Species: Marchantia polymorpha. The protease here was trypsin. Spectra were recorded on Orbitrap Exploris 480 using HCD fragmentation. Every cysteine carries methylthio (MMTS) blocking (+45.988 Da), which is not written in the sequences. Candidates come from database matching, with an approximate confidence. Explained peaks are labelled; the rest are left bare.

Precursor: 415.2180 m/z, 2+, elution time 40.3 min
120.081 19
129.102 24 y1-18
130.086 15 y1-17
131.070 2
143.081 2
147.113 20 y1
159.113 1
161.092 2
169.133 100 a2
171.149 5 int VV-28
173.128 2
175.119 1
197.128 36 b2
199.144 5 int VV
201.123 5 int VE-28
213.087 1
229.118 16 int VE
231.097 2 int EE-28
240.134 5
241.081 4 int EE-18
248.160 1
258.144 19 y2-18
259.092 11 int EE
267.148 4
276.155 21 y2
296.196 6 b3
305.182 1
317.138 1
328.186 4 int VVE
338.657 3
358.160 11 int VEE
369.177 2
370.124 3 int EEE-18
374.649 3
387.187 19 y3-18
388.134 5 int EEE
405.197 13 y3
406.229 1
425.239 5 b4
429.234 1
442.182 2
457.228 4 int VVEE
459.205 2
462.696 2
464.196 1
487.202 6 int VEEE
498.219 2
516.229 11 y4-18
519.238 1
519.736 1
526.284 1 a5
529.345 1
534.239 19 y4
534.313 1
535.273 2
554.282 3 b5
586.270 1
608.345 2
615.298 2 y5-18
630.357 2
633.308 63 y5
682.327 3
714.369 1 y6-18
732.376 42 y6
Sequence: PVVEEEK - high
Modifications: none | Molecular formula: C36H60N8O14 | Mass error: -1.7 ppm | Share of listed intensity explained: 86% | Bonds covered: 6 of 6 | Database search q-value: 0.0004 | Protein's organism: Marchantia polymorpha | Order not fixed by the main ion series: none